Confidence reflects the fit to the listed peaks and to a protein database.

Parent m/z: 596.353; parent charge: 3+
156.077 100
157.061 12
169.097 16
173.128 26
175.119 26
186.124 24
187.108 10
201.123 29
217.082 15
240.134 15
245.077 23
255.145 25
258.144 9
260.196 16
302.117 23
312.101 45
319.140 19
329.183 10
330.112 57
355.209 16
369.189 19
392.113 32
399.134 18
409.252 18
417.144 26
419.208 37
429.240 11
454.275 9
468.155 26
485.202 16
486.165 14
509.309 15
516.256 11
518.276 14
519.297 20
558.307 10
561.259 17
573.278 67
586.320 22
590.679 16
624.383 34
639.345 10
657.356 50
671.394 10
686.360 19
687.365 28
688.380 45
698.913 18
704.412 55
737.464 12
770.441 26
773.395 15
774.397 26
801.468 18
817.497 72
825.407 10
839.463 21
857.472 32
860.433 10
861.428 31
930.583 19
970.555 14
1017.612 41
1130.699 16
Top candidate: KEQSLALSILK[Carbamidomethyl]QMIK (80%); KEQSLALSILKQM[Carbamidomethyl]IK (5%)
Localization is not certain.
Observed mass: 1786.037 Da
Peak annotations, assuming the first: 240.13 -> b2-18 | 258.14 -> b2 | 260.20 -> y2 | 329.18 -> b6^2 | 409.25 -> y6^2 | 429.24 -> b8^2 | 509.31 -> y8^2 | 519.30 -> y4 | 558.31 -> internal-LK[Carbamidomethyl]QM | 586.32 -> b5 | 590.68 -> prec-17^3 | 639.35 -> b6-18 | 657.36 -> b6 | 698.91 -> b12^2 | 704.41 -> y5 | 770.44 -> b7 | 817.50 -> y6 | 839.46 -> b8-18 | 857.47 -> b8 | 930.58 -> y7 | 970.56 -> b9 | 1017.61 -> y8 | 1130.70 -> y9

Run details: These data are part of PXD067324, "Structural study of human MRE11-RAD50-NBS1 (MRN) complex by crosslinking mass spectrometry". Organism of origin: Homo sapiens. Conditions of this sample: material: purified recombinant MRN complex with ATM and DNA; strain: Expi293F (expression host); treatment: BS3 crosslinking with 80 bp dsDNA, ATP and ATM; extract: in-gel trypsin digest. Protease for the digest: trypsin. Note that the instrument was Orbitrap Exploris 480. The software merged each recognised isotope cluster into one peak at charge 1.